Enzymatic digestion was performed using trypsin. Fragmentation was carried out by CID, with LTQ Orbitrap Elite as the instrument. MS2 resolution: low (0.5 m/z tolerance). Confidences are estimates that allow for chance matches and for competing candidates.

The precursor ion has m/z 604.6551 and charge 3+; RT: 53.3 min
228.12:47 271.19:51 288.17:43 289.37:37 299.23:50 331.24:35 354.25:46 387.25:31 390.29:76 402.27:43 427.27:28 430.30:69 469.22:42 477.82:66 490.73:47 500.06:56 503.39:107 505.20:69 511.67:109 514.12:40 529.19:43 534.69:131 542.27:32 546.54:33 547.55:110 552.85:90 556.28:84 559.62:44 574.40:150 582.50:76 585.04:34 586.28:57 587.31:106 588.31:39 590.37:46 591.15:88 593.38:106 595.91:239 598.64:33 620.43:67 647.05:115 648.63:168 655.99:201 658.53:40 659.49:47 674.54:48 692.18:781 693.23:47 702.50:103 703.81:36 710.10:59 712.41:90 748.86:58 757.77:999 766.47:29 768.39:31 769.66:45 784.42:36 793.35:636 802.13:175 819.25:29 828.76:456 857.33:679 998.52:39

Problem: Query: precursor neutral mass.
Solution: Neutral mass = 3 × (m/z − 1.00728) = 1810.943 Da.

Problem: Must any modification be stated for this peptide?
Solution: None.

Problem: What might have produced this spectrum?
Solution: VGAAMSDLLTGHGSLVQR [secure]

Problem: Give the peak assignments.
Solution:
228.12 → b3
299.23 → b4
402.27 → y3
430.30 → b5
477.82 → y9++
534.69 → y10++
552.85 → y16+++
591.15 → y11++
648.63 → y12++
659.49 → y6
692.18 → y13++
757.77 → y14++
793.35 → y15++
828.76 → y16++
857.33 → y17++

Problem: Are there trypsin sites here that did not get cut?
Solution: None were missed.

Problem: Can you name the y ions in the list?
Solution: y3, y6, y9, y10, y11, y12, y13, y14, y15, y16 and y17.

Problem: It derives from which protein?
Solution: Uncharacterized protein (BAE27_03055, A0A1E7YQC2), residues 100 to 117; number of other genes with the same peptide: 1.

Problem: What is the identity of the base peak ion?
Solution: Identity of m/z 757.77: y14++ - the last 14 residues (MSDLLTGHGSLVQR), charge 2+.